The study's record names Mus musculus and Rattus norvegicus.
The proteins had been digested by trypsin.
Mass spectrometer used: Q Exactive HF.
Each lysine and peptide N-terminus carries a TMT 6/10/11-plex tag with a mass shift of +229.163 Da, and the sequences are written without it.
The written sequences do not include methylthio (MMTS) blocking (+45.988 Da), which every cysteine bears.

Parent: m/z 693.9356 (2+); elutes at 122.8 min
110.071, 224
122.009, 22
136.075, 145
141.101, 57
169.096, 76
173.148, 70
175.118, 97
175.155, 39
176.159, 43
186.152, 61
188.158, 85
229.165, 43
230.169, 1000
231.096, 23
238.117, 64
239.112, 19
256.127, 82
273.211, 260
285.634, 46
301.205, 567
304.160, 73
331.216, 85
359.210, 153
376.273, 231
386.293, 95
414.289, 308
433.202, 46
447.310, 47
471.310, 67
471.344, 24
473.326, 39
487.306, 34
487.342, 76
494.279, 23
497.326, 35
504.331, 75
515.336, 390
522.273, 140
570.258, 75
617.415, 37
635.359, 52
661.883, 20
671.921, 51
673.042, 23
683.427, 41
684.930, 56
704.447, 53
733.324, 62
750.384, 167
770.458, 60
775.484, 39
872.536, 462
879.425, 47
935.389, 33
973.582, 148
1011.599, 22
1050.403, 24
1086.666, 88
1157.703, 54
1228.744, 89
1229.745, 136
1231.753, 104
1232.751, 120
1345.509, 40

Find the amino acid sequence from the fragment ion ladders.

The precursor has m/z 693.9356 and charge 2+, which gives a neutral mass of 1385.857 Da.

y series, read from the C-terminus, starting from water plus a proton (19.018):
y1 376.273: +357.255 = K(+229.16)
y2 504.331: +128.058 = Q
y3 617.415: +113.084 = L/I
y4 704.447: +87.032 = S
y5 775.484: +71.037 = A
y6 872.536: +97.052 = P
y7 973.582: +101.046 = T
y8 1086.666: +113.084 = L/I
End of the y ladder to MH+: 300.20 = A with the terminal +229.16

Starting from a proton (1.007), the b series reads from the N-terminus:
b1 301.205: +300.198 = A with the terminal +229.16
b2 414.289: +113.084 = L/I
b3 515.336: +101.047 = T
b5 683.427: +168.091 = a gap that may be A + P (this step gives no order)
b6 770.458: +87.031 = S
b8 1011.599: +241.141 = a gap that may be L/I + Q (this step gives no order)
Mass difference, last b ion to MH+ minus H2O: 357.25 = K(+229.16)

Assigned peptide ALTPASLQK, theoretical mass 1385.865 Da. Caveat: nothing in these steps tells L from I.

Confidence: very high, 99%
Labelled peaks: 376.273 -> y1 | 504.331 -> y2 | 617.415 -> y3 | 704.447 -> y4 | 775.484 -> y5 | 872.536 -> y6 | 973.582 -> y7 | 1086.666 -> y8 | 301.205 -> b1 | 414.289 -> b2 | 515.336 -> b3 | 683.427 -> b5 | 770.458 -> b6 | 1011.599 -> b8 | 487.306 -> y2-NH3 | 497.326 -> b3-H2O | 273.211 -> a1 | 386.293 -> a2 | 487.342 -> a3 | 684.930 -> precursor-H2O²⁺ | 141.101 -> internal PA-CO | 169.096 -> internal PA | 238.117 -> internal PAS-H2O | 256.127 -> internal PAS | 230.169 -> tag ion